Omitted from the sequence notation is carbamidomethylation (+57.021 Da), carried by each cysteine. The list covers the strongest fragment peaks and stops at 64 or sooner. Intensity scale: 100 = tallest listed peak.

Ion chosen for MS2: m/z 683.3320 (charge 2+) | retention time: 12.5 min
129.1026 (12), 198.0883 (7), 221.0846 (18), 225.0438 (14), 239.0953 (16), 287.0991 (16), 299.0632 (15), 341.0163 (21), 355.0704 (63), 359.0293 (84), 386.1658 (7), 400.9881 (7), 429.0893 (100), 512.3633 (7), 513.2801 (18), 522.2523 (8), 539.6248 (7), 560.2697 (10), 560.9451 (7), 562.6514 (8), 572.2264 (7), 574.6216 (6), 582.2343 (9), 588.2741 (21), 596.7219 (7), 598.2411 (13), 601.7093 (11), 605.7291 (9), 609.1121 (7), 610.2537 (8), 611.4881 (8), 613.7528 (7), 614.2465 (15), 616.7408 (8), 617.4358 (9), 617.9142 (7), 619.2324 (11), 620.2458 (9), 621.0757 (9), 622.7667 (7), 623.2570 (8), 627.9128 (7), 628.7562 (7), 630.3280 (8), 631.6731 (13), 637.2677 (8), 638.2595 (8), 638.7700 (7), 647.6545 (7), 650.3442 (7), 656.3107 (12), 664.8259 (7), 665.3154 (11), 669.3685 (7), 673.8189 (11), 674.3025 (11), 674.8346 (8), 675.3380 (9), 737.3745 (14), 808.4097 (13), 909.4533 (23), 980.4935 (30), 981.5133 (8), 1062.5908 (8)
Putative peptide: GDNVATASHPSGPR (prob. 0.90)
Modified residues: none
Chemical formula: C55H88N20O21
Theoretical neutral mass: 1364.6433 Da
Precursor error: +4.5 ppm
Matched intensity: 14%
Cleavages seen: 7 of 13
Neutral mass: 1364.649 Da
Order not shown by the fragments: G1-N3, P10-R14
Fragment matches: 287.0991 (b3), 386.1658 (b4), 513.2801 (y5), 650.3442 (y6), 737.3745 (y7), 808.4097 (y8), 909.4533 (y9), 980.4935 (y10)

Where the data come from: The enzyme used for digestion was trypsin. Fragmentation: HCD; instrument: LTQ Orbitrap Elite.